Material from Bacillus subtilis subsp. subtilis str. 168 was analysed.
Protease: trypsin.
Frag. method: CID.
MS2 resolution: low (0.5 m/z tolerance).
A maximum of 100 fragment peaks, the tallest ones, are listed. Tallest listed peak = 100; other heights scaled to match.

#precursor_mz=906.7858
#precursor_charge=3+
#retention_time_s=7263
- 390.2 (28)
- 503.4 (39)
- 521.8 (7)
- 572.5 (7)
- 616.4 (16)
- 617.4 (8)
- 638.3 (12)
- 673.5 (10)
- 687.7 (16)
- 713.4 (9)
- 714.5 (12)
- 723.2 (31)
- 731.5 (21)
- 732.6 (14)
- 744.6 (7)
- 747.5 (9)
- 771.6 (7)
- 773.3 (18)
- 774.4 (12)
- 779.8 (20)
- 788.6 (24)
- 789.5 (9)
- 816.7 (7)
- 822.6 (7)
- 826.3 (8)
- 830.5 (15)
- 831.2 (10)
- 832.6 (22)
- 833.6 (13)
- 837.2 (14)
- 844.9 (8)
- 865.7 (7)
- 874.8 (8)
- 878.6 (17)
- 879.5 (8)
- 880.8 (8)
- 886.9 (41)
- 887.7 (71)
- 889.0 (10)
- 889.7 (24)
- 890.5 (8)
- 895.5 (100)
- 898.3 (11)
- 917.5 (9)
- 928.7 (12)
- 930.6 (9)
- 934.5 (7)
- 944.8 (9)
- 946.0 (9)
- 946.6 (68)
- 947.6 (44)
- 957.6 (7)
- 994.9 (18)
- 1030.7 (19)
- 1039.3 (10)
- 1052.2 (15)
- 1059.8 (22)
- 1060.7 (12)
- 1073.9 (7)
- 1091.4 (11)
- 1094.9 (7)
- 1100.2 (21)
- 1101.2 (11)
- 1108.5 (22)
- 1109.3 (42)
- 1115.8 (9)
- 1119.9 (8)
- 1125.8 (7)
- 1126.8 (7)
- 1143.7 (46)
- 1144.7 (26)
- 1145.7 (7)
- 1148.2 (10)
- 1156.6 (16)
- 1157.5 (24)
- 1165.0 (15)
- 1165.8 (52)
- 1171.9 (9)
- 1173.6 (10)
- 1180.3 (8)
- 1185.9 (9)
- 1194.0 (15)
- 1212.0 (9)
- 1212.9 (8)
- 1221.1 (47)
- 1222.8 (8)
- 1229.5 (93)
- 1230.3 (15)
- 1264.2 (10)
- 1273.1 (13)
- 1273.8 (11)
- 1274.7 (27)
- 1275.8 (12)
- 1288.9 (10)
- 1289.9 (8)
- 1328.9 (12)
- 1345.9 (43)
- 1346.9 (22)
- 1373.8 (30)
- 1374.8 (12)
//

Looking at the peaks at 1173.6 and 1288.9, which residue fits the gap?
The observed gap, 115.3, agrees with the residue mass of aspartate (D), 115.0.

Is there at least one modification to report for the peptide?
Nope.

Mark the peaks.
y4 at 390.2, y5 at 503.4, b10^2 at 572.5, y6 at 616.4, y6+i at 617.4, y13^2 at 673.5, b12^2 at 687.7, y14^2 at 723.2, y7 at 731.5, y15^2 at 788.6, b15^2 at 830.5, y8 at 832.6, y8+i at 833.6, y16^2 at 844.9, y17^2 at 880.8, b16^2 at 886.9, y9 at 946.6, y9+i at 947.6, b9 at 1030.7, b19^2 at 1052.2, y20^2 or y10 at 1059.8, b10-H2O at 1125.8, b10 at 1143.7, b10+i at 1144.7, y11 at 1173.6, b23^2 at 1229.5, b11 at 1274.7, b11+i at 1275.8, y12 at 1288.9, y12+i at 1289.9, y13 at 1345.9, y13+i at 1346.9, b12 at 1373.8, b12+i at 1374.8

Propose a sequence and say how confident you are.
LMNIEKDDAIMVGDNLNTDILGASR
Conf.: very strong, 99%